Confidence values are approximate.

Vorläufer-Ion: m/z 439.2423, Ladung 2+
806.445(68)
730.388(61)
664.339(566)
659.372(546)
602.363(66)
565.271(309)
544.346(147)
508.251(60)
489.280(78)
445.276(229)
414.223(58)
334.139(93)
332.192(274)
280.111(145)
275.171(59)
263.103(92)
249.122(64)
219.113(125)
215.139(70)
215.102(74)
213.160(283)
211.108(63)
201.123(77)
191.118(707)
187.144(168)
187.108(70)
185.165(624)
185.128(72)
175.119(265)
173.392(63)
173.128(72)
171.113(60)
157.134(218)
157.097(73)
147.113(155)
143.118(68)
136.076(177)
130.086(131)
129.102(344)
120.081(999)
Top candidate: AFDVLGQK (prob. 99%)
Precursor mass error: -0.5 ppm
Matched intensity: 65%
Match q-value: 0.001
Observed mass: 876.470 Da
Cleavage: one end was not made by the enzyme
Residues whose order the peaks leave open: none
Marked peaks: 120.081 = imm. F | 129.102 = y1-H2O | 130.086 = y1-NH3 | 143.118 = LG-CO internal | 147.113 = y1 | 171.113 = LG internal | 185.165 = VL-CO internal | 187.108 = DV-CO internal | 191.118 = a2 | 213.160 = VL internal | 215.102 = DV internal | 219.113 = b2 | 263.103 = FD internal | 275.171 = y2 | 332.192 = y3 | 334.139 = b3 | 445.276 = y4 | 544.346 = y5 | 659.372 = y6 | 806.445 = y7

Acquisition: The digestion used trypsin. Acquisition: HCD on Orbitrap Fusion.